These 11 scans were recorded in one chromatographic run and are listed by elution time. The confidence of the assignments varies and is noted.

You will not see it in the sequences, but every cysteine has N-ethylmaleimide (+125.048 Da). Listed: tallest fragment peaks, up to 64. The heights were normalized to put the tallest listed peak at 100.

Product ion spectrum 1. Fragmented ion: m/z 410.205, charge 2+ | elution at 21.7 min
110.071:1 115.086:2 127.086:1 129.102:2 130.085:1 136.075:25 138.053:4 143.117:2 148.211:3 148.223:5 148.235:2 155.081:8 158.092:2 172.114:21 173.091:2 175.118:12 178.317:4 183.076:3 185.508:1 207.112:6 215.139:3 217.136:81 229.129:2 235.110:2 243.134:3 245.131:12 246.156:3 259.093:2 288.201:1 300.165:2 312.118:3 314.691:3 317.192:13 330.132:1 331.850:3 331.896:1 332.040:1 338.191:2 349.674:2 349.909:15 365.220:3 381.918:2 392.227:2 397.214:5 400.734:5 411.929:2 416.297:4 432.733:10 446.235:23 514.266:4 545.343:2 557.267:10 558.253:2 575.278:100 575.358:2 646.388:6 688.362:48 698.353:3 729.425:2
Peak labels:
y1 +R: 175.118
y2 +A: 246.156
y3 +A: 317.192
y4 +E: 446.235
y5 +E: 575.278
y6 +L: 688.362
b2 +ML: 245.131
y1-NH3: 158.092
y2-NH3: 229.129
y3-NH3: 300.165
y5-H2O: 557.267
y5-NH3: 558.253
a2: 217.136
int. LE-CO: 215.139
int. LE: 243.134
int. EE: 259.093
Proposed peptide: MLEEAAR - 98%

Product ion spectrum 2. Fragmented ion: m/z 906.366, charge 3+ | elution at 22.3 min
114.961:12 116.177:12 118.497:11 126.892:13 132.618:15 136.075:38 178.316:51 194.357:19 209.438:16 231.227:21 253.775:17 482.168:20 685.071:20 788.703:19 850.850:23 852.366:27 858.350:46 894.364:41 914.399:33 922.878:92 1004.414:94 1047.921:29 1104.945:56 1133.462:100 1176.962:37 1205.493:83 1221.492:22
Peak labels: no ion series assigned
Proposed peptide: unknown

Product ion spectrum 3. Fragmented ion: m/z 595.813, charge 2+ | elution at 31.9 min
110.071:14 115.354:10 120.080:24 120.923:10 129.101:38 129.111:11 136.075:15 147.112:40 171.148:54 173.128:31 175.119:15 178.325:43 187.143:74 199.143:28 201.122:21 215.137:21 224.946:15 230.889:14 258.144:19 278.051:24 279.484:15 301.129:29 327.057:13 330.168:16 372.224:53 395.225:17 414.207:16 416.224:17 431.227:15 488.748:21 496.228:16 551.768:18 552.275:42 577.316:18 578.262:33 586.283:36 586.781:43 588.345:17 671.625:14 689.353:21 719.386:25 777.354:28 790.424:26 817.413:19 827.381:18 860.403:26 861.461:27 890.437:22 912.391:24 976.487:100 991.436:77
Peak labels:
y1 +K: 147.112
y5: 588.345
y6 +M: 719.386
y7 +A: 790.424
y8 +A: 861.461
y9 +D: 976.487
y9²⁺: 488.748
b2 +TL: 215.137
b3 +D: 330.168
y1-H2O: 129.101
a2: 187.143
Proposed peptide: TLDAAMEGVRK - 95%

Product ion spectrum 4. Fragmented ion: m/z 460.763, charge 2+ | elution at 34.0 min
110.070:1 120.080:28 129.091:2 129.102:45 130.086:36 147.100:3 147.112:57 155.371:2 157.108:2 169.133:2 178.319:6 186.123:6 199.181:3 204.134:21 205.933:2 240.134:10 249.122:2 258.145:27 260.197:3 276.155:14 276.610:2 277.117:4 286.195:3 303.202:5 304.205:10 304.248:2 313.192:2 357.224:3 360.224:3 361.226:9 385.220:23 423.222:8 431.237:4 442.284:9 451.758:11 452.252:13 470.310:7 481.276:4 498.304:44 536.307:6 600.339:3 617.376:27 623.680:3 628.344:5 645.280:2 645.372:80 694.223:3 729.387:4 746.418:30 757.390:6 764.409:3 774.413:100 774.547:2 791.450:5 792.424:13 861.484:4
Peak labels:
y1 +K: 147.112
y2 +E: 276.155
y3 +F: 423.222
y4 +L: 536.307
b3 +RVE: 385.220
b4 +L: 498.304
b5 +F: 645.372
b6 +E: 774.413
y1-H2O: 129.102
y1-NH3: 130.086
y2-H2O: 258.145
b4-NH3: 481.276
b5-NH3: 628.344
b6-NH3: 757.390
a3: 357.224
a4: 470.310
a5: 617.376
a6: 746.418
prec-H2O²⁺: 451.758
prec-NH3²⁺: 452.252
int. FE-CO: 249.122
int. FE: 277.117
imm. F: 120.080
Proposed peptide: RVELFEK - 90%

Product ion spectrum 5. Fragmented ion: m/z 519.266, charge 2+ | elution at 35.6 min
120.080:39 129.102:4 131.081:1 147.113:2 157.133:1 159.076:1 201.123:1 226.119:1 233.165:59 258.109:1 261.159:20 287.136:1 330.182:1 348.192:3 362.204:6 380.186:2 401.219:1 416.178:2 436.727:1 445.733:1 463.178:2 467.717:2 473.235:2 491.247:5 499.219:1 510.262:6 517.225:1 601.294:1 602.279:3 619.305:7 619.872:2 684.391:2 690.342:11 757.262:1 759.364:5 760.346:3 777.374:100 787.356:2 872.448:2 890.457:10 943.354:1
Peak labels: no ion series assigned
Proposed peptide: no confident match

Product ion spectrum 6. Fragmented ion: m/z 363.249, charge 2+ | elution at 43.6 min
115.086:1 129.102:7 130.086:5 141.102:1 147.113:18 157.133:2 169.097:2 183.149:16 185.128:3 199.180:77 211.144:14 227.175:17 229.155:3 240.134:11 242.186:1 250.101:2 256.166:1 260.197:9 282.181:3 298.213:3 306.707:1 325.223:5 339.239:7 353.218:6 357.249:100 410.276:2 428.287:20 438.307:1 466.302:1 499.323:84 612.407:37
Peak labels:
y1 +K: 147.113
y2 +L: 260.197
y3 +P: 357.249
y4 +A: 428.287
y5 +A: 499.323
y6 +L: 612.407
y6²⁺: 306.707
b2 +LL: 227.175
b3 +A: 298.213
b5 +AP: 466.302
y1-H2O: 129.102
y1-NH3: 130.086
y2-H2O: 242.186
y3-H2O: 339.239
y4-H2O: 410.276
a2: 199.180
a5: 438.307
int. AP-CO: 141.102
int. LA-CO: 157.133
int. AP: 169.097
int. PL-CO: 183.149
int. LA: 185.128
int. PL: 211.144
int. AAP: 240.134
int. LAA: 256.166
int. APL: 282.181
int. LAAP: 353.218
Proposed peptide: LLAAPLK - 95%

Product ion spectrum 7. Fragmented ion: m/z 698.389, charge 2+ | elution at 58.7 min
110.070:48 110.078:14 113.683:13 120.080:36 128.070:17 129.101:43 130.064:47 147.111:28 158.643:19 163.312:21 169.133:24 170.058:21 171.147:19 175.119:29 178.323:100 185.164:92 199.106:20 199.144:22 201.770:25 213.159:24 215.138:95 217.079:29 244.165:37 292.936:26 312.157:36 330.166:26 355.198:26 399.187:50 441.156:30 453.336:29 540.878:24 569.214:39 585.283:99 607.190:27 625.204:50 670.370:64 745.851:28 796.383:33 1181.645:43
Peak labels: no ion series assigned
Proposed peptide: no peptide assigned

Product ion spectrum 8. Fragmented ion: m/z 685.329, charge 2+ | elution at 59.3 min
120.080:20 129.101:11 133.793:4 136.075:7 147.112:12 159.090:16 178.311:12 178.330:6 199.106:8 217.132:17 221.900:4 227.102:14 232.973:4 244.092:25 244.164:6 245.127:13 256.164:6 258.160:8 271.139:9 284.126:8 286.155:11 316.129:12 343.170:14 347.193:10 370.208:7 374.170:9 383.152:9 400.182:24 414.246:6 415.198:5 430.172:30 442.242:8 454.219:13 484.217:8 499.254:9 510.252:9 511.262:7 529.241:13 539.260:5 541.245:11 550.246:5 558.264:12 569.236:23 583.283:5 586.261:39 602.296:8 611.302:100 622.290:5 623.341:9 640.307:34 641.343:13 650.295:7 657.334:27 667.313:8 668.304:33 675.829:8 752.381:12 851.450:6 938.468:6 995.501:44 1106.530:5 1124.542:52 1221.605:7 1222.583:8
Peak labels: no ion series assigned
Proposed peptide: none found
A peptide near this m/z would explain some peaks: FPEGSVELYAEK, 2+, precursor 684.84. Ions: y1 147.112, b2 245.127, y3 347.193, b3 374.170, y4 510.252, y5 623.341, y6 752.381, y7 851.450, y9 995.501, y10 1124.542, y11 1221.605

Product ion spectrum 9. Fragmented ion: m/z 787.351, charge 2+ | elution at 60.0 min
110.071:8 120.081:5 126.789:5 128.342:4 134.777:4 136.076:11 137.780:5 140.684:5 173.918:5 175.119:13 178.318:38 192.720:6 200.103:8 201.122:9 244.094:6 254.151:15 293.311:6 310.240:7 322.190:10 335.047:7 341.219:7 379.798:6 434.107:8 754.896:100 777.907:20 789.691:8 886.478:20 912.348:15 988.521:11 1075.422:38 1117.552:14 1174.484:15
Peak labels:
y1 +R: 175.119
y2 +F: 322.190
y7: 912.348
y8 +Y: 1075.422
y9 +V: 1174.484
b2 +LS: 201.122
b3-H2O: 254.151
imm. F: 120.081
imm. Y: 136.076
Proposed peptide: LSAQVYNDMDDFR - 95%

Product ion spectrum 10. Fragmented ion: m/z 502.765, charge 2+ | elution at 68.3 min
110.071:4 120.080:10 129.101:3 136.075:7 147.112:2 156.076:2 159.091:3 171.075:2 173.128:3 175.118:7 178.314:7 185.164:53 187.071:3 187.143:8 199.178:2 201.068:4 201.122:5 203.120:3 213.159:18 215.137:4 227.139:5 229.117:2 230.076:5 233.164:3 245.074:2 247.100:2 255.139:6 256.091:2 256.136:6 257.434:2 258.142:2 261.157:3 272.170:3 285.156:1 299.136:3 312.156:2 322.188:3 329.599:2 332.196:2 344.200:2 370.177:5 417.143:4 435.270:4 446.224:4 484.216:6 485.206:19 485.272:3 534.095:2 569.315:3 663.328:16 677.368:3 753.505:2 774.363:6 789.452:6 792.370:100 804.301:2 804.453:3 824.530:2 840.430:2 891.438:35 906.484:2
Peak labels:
y1 +R: 175.118
y2 +F: 322.188
y3 +L: 435.270
y4 +C: 663.328
y5 +E: 792.370
y6 +V: 891.438
y6²⁺: 446.224
b2 +IV: 213.159
y5-H2O: 774.363
a2: 185.164
int. VE-CO: 201.122
int. VE: 229.117
imm. F: 120.080
Proposed peptide: IVECLFR - 95%

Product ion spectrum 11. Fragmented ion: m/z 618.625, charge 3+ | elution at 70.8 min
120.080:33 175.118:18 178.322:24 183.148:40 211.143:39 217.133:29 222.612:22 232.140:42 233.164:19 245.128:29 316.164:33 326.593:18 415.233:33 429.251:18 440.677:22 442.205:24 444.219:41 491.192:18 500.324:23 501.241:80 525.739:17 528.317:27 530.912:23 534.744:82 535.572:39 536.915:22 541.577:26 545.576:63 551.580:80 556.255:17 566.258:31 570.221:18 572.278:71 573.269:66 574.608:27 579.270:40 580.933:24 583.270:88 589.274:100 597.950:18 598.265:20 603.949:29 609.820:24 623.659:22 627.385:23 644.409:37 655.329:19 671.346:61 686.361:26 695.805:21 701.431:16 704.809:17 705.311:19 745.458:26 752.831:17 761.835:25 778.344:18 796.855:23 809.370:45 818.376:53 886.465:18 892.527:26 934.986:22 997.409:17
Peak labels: no ion series assigned
Proposed peptide: unidentified

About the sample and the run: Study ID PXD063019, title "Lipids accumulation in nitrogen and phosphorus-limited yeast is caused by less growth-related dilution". The study's record names Yarrowia lipolytica and Rhodotorula toruloides. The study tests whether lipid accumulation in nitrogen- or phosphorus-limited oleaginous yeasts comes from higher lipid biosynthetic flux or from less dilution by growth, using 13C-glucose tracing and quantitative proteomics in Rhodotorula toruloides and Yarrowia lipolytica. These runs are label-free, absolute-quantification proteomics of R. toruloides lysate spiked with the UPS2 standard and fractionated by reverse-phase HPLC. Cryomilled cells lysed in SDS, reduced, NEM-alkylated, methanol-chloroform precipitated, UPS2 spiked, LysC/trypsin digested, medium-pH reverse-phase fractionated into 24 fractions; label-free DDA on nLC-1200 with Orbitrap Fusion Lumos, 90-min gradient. Sample conditions: strain: IFO0880; material: cells; method: label-free data-dependent acquisition, Orbitrap Fusion Lumos. Digestion was done with trypsin. Ions fragmented via HCD.